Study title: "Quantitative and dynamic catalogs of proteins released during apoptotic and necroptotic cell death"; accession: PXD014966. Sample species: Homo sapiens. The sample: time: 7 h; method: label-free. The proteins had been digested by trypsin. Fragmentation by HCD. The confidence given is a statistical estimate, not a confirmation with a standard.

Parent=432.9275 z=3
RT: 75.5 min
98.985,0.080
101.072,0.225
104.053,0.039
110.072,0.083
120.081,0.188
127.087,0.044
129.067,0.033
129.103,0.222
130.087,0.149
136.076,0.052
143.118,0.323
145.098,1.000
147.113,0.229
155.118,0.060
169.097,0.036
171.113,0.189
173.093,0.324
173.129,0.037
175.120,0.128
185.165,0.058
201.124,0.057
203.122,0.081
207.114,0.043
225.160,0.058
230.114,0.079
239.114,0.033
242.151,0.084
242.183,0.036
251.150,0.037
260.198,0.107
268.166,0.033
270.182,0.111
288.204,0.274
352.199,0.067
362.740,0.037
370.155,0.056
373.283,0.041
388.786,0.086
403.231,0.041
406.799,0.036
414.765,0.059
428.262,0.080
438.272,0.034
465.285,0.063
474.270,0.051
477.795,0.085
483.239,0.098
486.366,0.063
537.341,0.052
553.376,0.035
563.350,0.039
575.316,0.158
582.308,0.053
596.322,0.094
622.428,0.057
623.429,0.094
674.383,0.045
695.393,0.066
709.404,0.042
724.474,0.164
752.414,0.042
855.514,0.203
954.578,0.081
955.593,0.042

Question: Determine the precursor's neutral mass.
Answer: From (m/z − 1.00728) × 3 we get 1295.761 Da.

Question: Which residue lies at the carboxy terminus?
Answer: K = lysine.

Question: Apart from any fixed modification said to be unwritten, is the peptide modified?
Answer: Negative.

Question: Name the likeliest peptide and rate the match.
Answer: TAGLVMTHLILK
ID confidence: 99%

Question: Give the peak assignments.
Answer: y1 at 147.11, y2 at 260.20, y3 at 373.28, y4 at 486.37, y5 at 623.43, y6 at 724.47, y6²⁺ at 362.74, y7 at 855.51, y7²⁺ at 428.26, y8 at 954.58, y8²⁺ at 477.80, b2 at 173.09, b3 at 230.11, y1-H2O at 129.10, y1-NH3 at 130.09, a2 at 145.10, internal AG-CO at 101.07, internal AG at 129.07, internal GL-CO at 143.12, internal GL at 171.11, internal TH at 239.11, internal AGL at 242.15, internal HL at 251.15, internal GLV at 270.18, internal THL at 352.20, internal MTH at 370.16, internal THLI at 465.29, internal MTHL at 483.24, imm M at 104.05, imm H at 110.07

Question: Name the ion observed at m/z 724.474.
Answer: m/z 724.474 is identified as y6, representing the last 6 residues (THLILK), charge 1+.

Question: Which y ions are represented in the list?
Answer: y1, y2, y3, y4, y5, y6, y7 and y8.